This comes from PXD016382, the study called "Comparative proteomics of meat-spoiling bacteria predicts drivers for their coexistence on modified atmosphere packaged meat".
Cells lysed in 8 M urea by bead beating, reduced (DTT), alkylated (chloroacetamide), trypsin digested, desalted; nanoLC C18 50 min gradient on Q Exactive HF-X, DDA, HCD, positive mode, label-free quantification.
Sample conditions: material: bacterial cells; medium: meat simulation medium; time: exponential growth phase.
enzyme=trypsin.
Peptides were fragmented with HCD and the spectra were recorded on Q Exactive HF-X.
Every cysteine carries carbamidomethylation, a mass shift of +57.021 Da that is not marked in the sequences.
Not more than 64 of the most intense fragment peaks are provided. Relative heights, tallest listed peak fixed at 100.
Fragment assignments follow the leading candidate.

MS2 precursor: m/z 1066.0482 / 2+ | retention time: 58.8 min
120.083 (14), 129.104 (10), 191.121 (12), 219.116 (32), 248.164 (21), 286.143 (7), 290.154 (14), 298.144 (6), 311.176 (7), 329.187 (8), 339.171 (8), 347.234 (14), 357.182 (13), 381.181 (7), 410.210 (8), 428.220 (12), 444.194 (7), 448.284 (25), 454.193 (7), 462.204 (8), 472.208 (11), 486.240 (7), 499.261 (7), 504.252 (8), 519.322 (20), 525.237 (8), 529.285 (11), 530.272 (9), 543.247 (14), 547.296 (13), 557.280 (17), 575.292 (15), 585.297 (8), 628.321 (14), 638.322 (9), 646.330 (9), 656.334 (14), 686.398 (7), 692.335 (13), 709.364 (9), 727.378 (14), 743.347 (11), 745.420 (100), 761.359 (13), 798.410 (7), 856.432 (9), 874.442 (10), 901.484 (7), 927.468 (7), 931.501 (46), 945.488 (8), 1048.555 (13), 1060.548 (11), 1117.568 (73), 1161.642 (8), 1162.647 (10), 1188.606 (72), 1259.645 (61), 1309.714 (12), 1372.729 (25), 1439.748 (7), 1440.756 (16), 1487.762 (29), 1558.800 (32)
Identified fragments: {"686.398": "y(6)", "901.484": "y(8)", "1048.555": "y(9)", "1161.642": "y(10)", "1439.748": "y(12)", "692.335": "b(6)", "120.083": "Imm-F", "1162.647": "y(10) M+1"}
Best candidate: YADDKVMFLFTNPTDVVR
Probability correct: 0.60
Not ruled out: anything else (0.40)